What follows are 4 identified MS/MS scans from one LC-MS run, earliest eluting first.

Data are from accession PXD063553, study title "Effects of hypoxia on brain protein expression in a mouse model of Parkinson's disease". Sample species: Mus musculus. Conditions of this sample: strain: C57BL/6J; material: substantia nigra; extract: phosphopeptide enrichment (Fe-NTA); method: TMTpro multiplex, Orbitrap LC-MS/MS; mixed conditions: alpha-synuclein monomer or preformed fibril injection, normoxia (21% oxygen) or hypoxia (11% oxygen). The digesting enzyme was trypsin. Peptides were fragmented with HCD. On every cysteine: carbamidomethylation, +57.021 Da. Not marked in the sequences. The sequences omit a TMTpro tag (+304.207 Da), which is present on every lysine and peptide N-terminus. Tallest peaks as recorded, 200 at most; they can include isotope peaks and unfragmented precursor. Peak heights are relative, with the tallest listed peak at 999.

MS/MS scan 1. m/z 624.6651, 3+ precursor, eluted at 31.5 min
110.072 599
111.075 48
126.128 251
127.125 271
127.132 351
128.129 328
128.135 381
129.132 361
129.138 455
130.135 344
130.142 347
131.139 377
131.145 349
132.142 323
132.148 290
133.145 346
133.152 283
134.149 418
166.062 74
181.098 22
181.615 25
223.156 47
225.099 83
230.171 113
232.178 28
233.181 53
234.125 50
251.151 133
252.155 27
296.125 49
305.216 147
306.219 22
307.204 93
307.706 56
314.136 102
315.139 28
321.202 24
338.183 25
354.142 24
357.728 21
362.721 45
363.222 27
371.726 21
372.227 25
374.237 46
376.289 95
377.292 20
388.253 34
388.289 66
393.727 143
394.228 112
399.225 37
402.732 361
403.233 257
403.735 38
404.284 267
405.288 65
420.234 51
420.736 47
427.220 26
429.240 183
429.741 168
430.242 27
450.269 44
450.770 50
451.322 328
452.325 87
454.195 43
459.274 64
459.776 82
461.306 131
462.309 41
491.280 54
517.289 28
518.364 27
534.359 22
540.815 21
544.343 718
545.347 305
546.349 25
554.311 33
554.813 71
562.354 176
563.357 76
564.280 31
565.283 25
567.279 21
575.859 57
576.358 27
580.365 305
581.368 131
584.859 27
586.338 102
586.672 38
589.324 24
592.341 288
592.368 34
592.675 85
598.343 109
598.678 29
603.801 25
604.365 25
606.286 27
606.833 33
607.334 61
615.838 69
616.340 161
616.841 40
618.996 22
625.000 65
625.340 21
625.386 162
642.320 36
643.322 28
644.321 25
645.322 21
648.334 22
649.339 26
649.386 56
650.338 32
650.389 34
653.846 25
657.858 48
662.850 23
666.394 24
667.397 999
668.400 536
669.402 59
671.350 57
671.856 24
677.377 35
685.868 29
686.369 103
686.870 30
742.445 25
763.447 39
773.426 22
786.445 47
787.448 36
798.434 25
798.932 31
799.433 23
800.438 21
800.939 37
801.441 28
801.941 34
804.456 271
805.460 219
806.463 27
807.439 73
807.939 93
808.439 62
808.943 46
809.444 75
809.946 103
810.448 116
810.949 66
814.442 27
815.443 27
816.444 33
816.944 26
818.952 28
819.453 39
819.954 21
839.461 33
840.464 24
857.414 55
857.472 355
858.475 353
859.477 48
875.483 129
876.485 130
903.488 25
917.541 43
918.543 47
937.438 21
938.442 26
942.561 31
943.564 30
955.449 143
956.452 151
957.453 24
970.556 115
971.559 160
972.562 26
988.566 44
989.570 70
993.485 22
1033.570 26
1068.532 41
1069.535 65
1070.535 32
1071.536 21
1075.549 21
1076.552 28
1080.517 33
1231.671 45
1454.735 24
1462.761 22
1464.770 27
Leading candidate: VGT(ph)PTDIHSEK
Probability correct: 98%
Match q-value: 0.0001
Peak identities:
* 667.40 = y3
* 544.34 = b3-H3PO4
* 110.07 = immonium H
* 668.40 = y3 isotope
* 129.14 = reporter ion
* 134.15 = reporter ion
* 128.14 = reporter ion
* 131.14 = reporter ion
* 129.13 = reporter ion
* 402.73 = y4^2
* 857.47 = b6-H3PO4
* 858.48 = b6-H3PO4 isotope
* 127.13 = reporter ion
* 131.15 = reporter ion
* 130.14 = reporter ion
* 133.15 = reporter ion
* 130.14 = reporter ion
* 451.32 = y1
* 128.13 = reporter ion
* 132.14 = reporter ion
* 580.37 = y2
* 545.35 = b3-H3PO4 isotope
* 132.15 = reporter ion
* 133.15 = reporter ion
* 804.46 = y4
* 127.13 = reporter ion
* 404.28 = b1
* 403.23 = y4^2 isotope
* 126.13 = reporter ion
* 805.46 = y4 isotope
* 562.35 = y2-H2O
* 956.45 = b6 isotope
* 305.22 = tag ion
* 393.73 = y4-H2O^2
* 955.45 = b6
* 251.15 = internal IH
* 461.31 = b2
* 581.37 = y2 isotope
* 970.56 = b7-H3PO4
* 394.23 = y4-H2O^2 isotope
* 314.14 = internal PTD
* 376.29 = a1
* 452.33 = y1 isotope
* 225.10 = internal HS
* 563.36 = y2-H2O isotope
* 615.84 = y8^2
* 405.29 = b1 isotope
* 459.27 = y5^2
* 669.40 = y3 2nd isotope
* 649.39 = y3-H2O
* 450.77 = y5-H2O^2 isotope
* 296.13 = internal PTD-H2O
* 111.08 = immonium H isotope
* 859.48 = b6-H3PO4 2nd isotope
* 918.54 = y5 isotope
* 223.16 = internal IH-CO
* 786.45 = y4-H2O
* 450.27 = y5-H2O^2
* 917.54 = y5
* 1068.53 = b7
* 462.31 = b2 isotope
* 403.74 = y4^2 2nd isotope
* 787.45 = y4-H2O isotope
* 642.32 = b3
* 650.39 = y3-H2O isotope
* 554.31 = b8-H3PO4^2
* 606.83 = y8-H2O^2
* 564.28 = internal PTDIH
* 685.87 = y10-H3PO4^2
* 315.14 = internal PTD isotope
* 643.32 = b3 isotope
* 806.46 = y4 2nd isotope
* 252.16 = internal IH isotope
* 427.22 = internal PTDI
* 338.18 = internal IHS
* 546.35 = b3-H3PO4 2nd isotope
* 742.45 = b5-H3PO4
* 957.45 = b6 2nd isotope
* 354.14 = internal HSE
* 306.22 = tag ion isotope
* 619.00 = precursor-NH3^3
* 937.44 = b6-H2O
* 377.29 = a1 isotope

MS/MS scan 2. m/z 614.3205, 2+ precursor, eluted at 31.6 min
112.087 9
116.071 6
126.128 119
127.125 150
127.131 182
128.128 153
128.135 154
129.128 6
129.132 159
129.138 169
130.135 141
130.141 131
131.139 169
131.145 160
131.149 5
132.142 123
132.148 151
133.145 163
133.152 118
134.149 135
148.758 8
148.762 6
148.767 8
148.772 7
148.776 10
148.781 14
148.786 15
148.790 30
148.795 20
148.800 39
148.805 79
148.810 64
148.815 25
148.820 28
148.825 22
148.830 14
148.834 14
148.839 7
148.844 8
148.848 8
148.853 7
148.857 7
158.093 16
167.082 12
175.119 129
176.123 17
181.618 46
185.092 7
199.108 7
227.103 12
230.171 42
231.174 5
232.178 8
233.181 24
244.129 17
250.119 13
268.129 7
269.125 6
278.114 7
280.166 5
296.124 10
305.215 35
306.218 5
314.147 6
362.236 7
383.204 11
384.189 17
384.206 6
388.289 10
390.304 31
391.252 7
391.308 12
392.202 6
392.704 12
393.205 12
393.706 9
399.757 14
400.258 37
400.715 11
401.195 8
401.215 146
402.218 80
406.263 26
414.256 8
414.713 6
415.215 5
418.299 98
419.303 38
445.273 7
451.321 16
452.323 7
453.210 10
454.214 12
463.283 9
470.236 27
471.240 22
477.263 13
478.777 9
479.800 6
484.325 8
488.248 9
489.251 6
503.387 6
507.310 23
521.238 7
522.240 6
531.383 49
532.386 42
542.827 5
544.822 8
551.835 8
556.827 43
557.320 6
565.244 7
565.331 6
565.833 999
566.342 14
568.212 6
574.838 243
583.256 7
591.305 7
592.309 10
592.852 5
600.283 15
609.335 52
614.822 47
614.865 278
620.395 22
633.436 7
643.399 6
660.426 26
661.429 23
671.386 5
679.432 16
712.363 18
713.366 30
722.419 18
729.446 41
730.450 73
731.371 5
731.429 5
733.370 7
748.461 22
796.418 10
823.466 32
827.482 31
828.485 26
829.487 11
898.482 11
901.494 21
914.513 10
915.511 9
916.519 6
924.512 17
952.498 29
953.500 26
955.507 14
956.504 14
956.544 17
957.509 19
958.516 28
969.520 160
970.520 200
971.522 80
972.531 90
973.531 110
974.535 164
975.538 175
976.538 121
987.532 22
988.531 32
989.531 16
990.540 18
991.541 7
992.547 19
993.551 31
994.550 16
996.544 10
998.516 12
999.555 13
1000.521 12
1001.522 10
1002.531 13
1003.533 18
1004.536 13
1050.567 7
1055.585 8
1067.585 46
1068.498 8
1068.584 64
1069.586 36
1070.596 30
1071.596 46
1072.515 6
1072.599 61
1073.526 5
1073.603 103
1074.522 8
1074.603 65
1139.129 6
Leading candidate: IIES(ph)PER
Probability correct: 90%
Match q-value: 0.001
Peak identities:
* 127.13 = reporter ion
* 131.14 = reporter ion
* 129.14 = reporter ion
* 133.15 = reporter ion
* 131.15 = reporter ion
* 129.13 = reporter ion
* 128.14 = reporter ion
* 128.13 = reporter ion
* 132.15 = reporter ion
* 127.13 = reporter ion
* 401.22 = y3
* 130.14 = reporter ion
* 134.15 = reporter ion
* 130.14 = reporter ion
* 175.12 = y1
* 132.14 = reporter ion
* 126.13 = reporter ion
* 133.15 = reporter ion
* 418.30 = b1
* 402.22 = y3 isotope
* 531.38 = b2
* 729.45 = b4-H3PO4
* 419.30 = b1 isotope
* 305.22 = tag ion
* 390.30 = a1
* 470.24 = y4-H3PO4
* 660.43 = b3
* 712.36 = y6-H3PO4
* 176.12 = y1 isotope
* 384.19 = y3-NH3
* 158.09 = y1-NH3
* 391.31 = a1 isotope
* 383.20 = y3-H2O
* 112.09 = immonium R-NH3
* 565.33 = precursor-H3PO4^2
* 129.13 = reporter ion
* 568.21 = y4
* 503.39 = a2
* 306.22 = tag ion isotope
* 131.15 = reporter ion

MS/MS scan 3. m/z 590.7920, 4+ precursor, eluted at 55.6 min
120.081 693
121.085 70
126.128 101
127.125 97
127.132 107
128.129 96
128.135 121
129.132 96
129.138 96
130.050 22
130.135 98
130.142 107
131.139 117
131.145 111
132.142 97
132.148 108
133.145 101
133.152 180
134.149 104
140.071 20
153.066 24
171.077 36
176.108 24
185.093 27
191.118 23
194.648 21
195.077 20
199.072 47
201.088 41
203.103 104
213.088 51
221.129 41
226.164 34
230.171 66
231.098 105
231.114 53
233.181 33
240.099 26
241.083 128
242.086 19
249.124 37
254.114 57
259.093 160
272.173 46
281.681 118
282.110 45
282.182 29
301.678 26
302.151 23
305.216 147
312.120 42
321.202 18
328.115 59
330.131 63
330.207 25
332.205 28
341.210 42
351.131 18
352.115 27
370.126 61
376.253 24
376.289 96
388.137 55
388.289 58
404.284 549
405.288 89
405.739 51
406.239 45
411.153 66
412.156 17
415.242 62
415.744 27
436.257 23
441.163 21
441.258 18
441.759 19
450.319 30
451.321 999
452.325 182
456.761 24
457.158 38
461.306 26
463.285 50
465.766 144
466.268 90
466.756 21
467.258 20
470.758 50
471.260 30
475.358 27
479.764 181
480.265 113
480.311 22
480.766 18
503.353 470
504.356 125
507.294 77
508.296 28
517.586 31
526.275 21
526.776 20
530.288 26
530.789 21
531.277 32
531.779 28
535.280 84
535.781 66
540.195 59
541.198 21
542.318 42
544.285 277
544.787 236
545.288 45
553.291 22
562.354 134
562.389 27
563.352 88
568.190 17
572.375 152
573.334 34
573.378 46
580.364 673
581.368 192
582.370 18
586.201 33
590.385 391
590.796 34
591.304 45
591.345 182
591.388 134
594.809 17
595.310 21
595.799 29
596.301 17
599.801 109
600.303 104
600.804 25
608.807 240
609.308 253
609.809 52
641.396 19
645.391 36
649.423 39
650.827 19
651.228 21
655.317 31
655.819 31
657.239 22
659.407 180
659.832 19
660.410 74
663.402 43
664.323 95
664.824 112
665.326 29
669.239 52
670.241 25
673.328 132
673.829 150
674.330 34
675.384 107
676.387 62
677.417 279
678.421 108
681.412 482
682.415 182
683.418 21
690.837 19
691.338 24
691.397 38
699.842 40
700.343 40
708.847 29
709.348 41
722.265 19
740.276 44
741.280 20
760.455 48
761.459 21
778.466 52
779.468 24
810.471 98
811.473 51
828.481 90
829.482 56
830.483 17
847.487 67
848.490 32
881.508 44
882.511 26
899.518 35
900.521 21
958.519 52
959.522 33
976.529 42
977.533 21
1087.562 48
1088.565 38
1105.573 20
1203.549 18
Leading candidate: VVSSTS(ph)EEEEAFTEK
Probability correct: 90%
Next best: VVS(ph)STSEEEEAFTEK - 5%
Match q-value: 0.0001
Peak identities for the first candidate:
* 451.32 = y1
* 120.08 = immonium F
* 580.36 = y2
* 404.28 = b1
* 681.41 = y3
* 503.35 = b2
* 677.42 = b4
* 581.37 = y2 isotope
* 682.42 = y3 isotope
* 452.33 = y1 isotope
* 659.41 = b4-H2O
* 133.15 = reporter ion
* 259.09 = internal EE
* 572.38 = b3-H2O
* 305.22 = tag ion
* 562.35 = y2-H2O
* 241.08 = internal EE-H2O
* 504.36 = b2 isotope
* 128.14 = reporter ion
* 281.68 = y2-H2O^2
* 131.14 = reporter ion
* 131.15 = reporter ion
* 132.15 = reporter ion
* 678.42 = b4 isotope
* 130.14 = reporter ion
* 127.13 = reporter ion
* 231.10 = internal TE
* 134.15 = reporter ion
* 203.10 = internal TE-CO
* 133.15 = reporter ion
* 126.13 = reporter ion
* 130.14 = reporter ion
* 810.47 = y4-H2O
* 127.13 = reporter ion
* 132.14 = reporter ion
* 128.13 = reporter ion
* 129.13 = reporter ion
* 376.29 = a1
* 129.14 = reporter ion
* 828.48 = y4
* 405.29 = b1 isotope
* 563.35 = y2-H2O isotope
* 660.41 = b4-H2O isotope
* 121.09 = immonium F isotope
* 847.49 = b6-H3PO4
* 330.13 = internal EEA
* 370.13 = internal EEE-H2O
* 829.48 = y4 isotope
* 388.14 = internal EEE
* 231.11 = internal FT-H2O
* 778.47 = b5
* 213.09 = internal TE-H2O
* 405.74 = y4-H2O^2
* 811.47 = y4-H2O isotope
* 760.46 = b5-H2O
* 573.38 = b3-H2O isotope
* 406.24 = y4-H2O^2 isotope
* 881.51 = y5-H2O
* 663.40 = y3-H2O
* 312.12 = internal EEA-H2O
* 341.21 = y3^2
* 976.53 = b7-H3PO4
* 201.09 = internal EA
* 221.13 = internal FT-CO
* 699.84 = y9-NH3^2
* 700.34 = y9-NH3^2 isotope
* 649.42 = a4
* 249.12 = internal FT
* 899.52 = y5
* 590.80 = precursor^4
* 226.16 = y1^2
* 848.49 = b6-H3PO4 isotope
* 282.18 = y2-H2O^2 isotope
* 332.21 = y3-H2O^2
* 475.36 = a2
* 562.39 = a3
* 882.51 = y5-H2O isotope
* 779.47 = b5 isotope
* 977.53 = b7-H3PO4 isotope
* 761.46 = b5-H2O isotope
* 900.52 = y5 isotope
* 683.42 = y3 2nd isotope
* 1105.57 = b8-H3PO4
* 242.09 = internal EE-H2O isotope
* 441.76 = y5-H2O^2 isotope
* 441.26 = y5-H2O^2
* 582.37 = y2 2nd isotope
* 1203.55 = b8
* 830.48 = y4 2nd isotope

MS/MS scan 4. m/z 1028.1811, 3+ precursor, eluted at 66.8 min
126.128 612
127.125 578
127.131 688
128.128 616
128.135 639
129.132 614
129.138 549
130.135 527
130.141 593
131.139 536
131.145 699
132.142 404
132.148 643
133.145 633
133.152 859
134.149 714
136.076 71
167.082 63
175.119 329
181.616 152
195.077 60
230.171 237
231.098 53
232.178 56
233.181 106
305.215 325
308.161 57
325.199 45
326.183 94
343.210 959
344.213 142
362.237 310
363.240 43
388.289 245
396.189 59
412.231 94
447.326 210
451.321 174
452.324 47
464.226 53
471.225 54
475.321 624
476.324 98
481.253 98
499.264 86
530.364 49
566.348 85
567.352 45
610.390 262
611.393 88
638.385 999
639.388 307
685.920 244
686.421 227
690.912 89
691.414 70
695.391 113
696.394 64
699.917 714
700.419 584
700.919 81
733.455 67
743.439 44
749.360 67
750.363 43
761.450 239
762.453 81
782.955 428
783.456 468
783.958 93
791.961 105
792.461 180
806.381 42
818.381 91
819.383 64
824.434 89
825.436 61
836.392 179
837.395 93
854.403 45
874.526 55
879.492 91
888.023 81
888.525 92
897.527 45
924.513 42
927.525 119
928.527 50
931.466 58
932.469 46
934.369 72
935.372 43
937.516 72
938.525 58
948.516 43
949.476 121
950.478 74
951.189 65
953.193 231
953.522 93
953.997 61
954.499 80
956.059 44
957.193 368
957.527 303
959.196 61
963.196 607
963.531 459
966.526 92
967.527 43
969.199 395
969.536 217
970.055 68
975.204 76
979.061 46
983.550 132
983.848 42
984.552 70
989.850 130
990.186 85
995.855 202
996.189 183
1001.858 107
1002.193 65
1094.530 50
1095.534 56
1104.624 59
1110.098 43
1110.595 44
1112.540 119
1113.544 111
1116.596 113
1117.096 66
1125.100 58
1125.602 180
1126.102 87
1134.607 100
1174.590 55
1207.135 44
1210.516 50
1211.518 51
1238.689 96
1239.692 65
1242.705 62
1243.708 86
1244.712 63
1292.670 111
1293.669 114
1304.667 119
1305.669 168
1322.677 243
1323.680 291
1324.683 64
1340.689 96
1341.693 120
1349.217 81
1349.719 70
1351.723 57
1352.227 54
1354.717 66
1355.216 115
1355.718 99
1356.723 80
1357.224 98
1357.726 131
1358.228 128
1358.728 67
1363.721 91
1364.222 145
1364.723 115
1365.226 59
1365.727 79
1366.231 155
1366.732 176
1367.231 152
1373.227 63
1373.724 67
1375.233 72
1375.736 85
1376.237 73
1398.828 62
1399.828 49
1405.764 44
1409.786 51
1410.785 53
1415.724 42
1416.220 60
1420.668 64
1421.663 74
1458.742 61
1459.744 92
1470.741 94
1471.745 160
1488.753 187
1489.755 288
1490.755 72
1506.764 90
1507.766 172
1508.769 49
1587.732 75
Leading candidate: GLYPGSSKPS(ph)PIYISSYSS(ph)PAR
Probability correct: 95%
Peak identities:
* 638.39 = b3
* 343.21 = y3
* 133.15 = reporter ion
* 134.15 = reporter ion
* 699.92 = b8^2
* 131.15 = reporter ion
* 127.13 = reporter ion
* 132.15 = reporter ion
* 128.14 = reporter ion
* 133.15 = reporter ion
* 475.32 = b2
* 128.13 = reporter ion
* 129.13 = reporter ion
* 126.13 = reporter ion
* 130.14 = reporter ion
* 700.42 = b8^2 isotope
* 127.13 = reporter ion
* 129.14 = reporter ion
* 131.14 = reporter ion
* 130.14 = reporter ion
* 783.46 = b10-H3PO4^2 isotope
* 782.96 = b10-H3PO4^2
* 132.14 = reporter ion
* 175.12 = y1
* 305.22 = tag ion
* 362.24 = b1
* 639.39 = b3 isotope
* 1323.68 = y12-H3PO4 isotope
* 610.39 = a3
* 1322.68 = y12-H3PO4
* 761.45 = internal PGSSK
* 447.33 = a2
* 792.46 = b5
* 836.39 = y8-H3PO4
* 344.21 = y3 isotope
* 949.48 = y9-H3PO4
* 1112.54 = y10-H3PO4
* 1113.54 = y10-H3PO4 isotope
* 476.32 = b2 isotope
* 326.18 = y3-NH3
* 412.23 = y4-H3PO4
* 837.40 = y8-H3PO4 isotope
* 783.96 = b10-H3PO4^2 2nd isotope
* 888.53 = b12-H3PO4^2 isotope
* 966.53 = b7
* 879.49 = b6
* 690.91 = b8-H2O^2
* 611.39 = a3 isotope
* 499.26 = y5-H3PO4
* 762.45 = internal PGSSK isotope
* 888.02 = b12-H3PO4^2
* 700.92 = b8^2 2nd isotope
* 950.48 = y9-H3PO4 isotope
* 934.37 = y8
* 136.08 = immonium Y
* 691.41 = b8-H2O^2 isotope
* 749.36 = y7-H3PO4
* 1324.68 = y12-H3PO4 2nd isotope
* 1398.83 = b8
* 938.53 = a7
* 1211.52 = y10 isotope
* 1210.52 = y10
* 530.36 = internal KP
* 1399.83 = b8 isotope
* 325.20 = y3-H2O
* 1110.60 = b15-NH3^2 isotope
* 935.37 = y8 isotope
* 750.36 = y7-H3PO4 isotope
* 1110.10 = b15-NH3^2
* 967.53 = b7 isotope
* 363.24 = b1 isotope
* 948.52 = b7-H2O